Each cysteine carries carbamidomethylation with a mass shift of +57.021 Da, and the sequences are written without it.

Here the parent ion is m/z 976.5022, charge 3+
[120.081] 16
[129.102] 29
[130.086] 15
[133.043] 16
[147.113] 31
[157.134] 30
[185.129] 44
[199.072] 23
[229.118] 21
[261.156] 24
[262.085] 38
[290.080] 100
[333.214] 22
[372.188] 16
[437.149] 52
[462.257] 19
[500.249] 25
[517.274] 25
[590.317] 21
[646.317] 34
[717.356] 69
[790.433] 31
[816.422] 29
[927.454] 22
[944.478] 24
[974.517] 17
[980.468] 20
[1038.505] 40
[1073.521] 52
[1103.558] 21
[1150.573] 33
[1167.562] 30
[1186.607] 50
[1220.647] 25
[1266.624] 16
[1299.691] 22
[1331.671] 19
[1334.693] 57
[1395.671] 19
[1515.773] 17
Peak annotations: 147.113 (y1+) | 333.214 (y3+) | 462.257 (y4+) | 590.317 (y5+) | 790.433 (y7+) | 1038.505 (y9+) | 1167.562 (y10+) | 1266.624 (y11+) | 1395.671 (y12+) | 185.129 (b2+) | 1220.647 (b12+) | 1334.693 (b13+) | 129.102 (y1-H2O+) | 130.086 (y1-NH3+) | 974.517 (y9-CH4SO+) | 1103.558 (y10-CH4SO+) | 1331.671 (y12-CH4SO+) | 157.134 (a2+)
Interpretation: ALLGPDAKPDELNVVEVETM(+15.99)SLQESVK [fairly confident, 90%]
Modified residues: oxidation on M20
Calculated mass: 2926.4845 Da
Error: +0.1 ppm
Matched intensity: 40%
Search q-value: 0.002
Protein's organism: Spodoptera frugiperda
Termini: one end was not made by the enzyme

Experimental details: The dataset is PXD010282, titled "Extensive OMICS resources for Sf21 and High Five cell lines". Species listed for the study: Spodoptera frugiperda and Trichoplusia ni. Recorded for this sample: strain: Sf21; material: cells; extract: tryptic peptides, high pH reversed-phase prefractionated; method: MaxQuant Andromeda peak list, HCD FTMS. Proteolysis was carried out with trypsin. Processing: isotope clusters collapsed and converted to charge 1; other peaks left as measured.